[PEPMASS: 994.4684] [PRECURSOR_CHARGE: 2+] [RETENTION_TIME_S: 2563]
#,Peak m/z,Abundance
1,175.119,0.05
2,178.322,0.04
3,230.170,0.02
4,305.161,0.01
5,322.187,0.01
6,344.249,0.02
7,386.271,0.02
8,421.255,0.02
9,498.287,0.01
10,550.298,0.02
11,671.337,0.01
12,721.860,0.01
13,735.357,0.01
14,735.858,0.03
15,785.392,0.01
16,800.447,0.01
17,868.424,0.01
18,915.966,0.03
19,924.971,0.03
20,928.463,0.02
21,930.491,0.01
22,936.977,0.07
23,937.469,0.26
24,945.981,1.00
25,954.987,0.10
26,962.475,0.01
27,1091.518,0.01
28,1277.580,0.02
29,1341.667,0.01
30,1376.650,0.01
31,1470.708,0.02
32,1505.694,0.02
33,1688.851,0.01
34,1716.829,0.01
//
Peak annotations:
175.119	y1
322.187	y2
421.255	y3
550.298	y4
386.271	b1
800.447	b5
305.161	y2-17
498.287	b2-17
735.357	b11-98^2
230.170	whole tag
Putative peptide: [+229.1629]-REVGEENVS[+79.9663]EEVFR (90%)
PTMs: a TMT 6/10/11-plex tag on the N-terminus and phosphorylation on S9
Chemical formula: C78[13C]4H132N22[15N]O32P
Theoretical neutral mass: 1986.9251 Da
Mass error: -1.4 ppm
Backbone bonds with an ion: 6 of 13
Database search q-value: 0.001
From protein: Histidine-rich calcium-binding protein (Hrc, Q9WVE4)
Protein's organism: Mus musculus
Precursor neutral mass: 1986.922 Da
Specificity: one end was not made by the enzyme
Residues the ladder does not order: E2-E5, E6-E10

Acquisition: Sample origin: Mus musculus. Recorded for this sample: strain: C57BL/6J; material: quadriceps muscle; extract: TiO2 phosphopeptide enrichment (acetyl-lysine flow-through); sex: female; mixed groups: young, aged, aged + Corylin, pooled reference. The protease used was trypsin. The instrument in this experiment was Orbitrap Fusion Lumos.